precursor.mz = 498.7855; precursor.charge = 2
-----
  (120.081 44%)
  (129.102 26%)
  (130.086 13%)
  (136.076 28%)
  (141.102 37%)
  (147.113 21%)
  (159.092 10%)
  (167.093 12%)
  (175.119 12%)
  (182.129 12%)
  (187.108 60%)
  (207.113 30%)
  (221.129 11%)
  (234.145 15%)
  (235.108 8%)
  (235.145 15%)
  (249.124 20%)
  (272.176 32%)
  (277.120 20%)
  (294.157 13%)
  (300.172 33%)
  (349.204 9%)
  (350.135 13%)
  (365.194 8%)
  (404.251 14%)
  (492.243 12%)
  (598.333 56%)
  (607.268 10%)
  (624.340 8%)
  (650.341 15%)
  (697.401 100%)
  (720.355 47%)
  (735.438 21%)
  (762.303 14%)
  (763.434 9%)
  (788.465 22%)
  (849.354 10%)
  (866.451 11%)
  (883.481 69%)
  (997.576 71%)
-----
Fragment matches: 147.113 (y(1)) | 234.145 (y(2)) | 404.251 (y(4)) | 598.333 (y(5)) | 697.401 (y(6)) | 349.204 (y(6)++) | 883.481 (y(7)) | 300.172 (b(2)) | 650.341 (b(5)) | 129.102 (y(1)-H2O) | 130.086 (y(1)-NH3) | 866.451 (y(7)-NH3) | 272.176 (a(2)) | 294.157 (int(VH(cam))) | 365.194 (int(H(cam)GL)) | 159.092 (imm W)
Top candidate: LWVH(cam)GLSK [very likely, 90%]
PTMs: carbamidomethylation on H4 | Chemical formula: C47H73N13O11 | Monoisotopic mass: 995.5553 Da | Precursor mass error: +1.2 ppm | Matched intensity: 45% | Cleavages seen: 7 of 7 | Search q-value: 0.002 | Observed mass: 995.556 Da | Order taken from the database: none

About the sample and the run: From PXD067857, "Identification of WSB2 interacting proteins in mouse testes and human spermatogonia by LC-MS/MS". The study covers Homo sapiens and Mus musculus. Experimental condition: material: spermatogonia cell line lysate; treatment: anti-WSB2 pull-down. For digestion, trypsin was used. Instrument used: Orbitrap Fusion Lumos. The peak lists were processed by MaxQuant, which moves fragments of known charge to their 1+ m/z.